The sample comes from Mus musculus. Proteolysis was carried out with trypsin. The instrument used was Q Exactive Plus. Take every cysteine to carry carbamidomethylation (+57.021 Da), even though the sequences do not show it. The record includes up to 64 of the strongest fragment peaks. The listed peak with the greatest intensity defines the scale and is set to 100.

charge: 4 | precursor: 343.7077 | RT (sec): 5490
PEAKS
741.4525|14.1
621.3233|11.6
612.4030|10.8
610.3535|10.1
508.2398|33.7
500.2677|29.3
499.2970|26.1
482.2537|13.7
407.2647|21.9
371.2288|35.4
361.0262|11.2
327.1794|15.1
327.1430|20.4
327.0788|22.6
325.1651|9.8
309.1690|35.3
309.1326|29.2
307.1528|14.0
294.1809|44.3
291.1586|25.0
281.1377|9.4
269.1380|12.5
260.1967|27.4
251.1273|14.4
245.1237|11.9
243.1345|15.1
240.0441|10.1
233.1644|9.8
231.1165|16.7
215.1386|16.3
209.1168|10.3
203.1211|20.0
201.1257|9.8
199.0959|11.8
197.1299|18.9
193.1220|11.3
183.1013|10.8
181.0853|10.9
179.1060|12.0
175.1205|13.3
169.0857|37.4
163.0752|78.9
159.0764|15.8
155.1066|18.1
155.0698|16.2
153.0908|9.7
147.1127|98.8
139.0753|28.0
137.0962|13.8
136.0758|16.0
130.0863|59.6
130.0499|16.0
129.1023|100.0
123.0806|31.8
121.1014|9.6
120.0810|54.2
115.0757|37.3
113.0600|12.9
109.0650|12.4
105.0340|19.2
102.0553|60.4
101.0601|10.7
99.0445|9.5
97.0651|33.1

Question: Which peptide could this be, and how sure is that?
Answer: KKLELELEELK (99%)

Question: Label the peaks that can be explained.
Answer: b_2²⁺ 129.1023, y_1 147.1127, immonium E 102.0553, y_1-NH3 130.0863, b_6²⁺ 371.2288, y_4-H2O 500.2677, y_2 260.1967, b_6 741.4525, b_5 612.4030

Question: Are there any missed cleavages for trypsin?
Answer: Uncut after K1 and K2; total 2.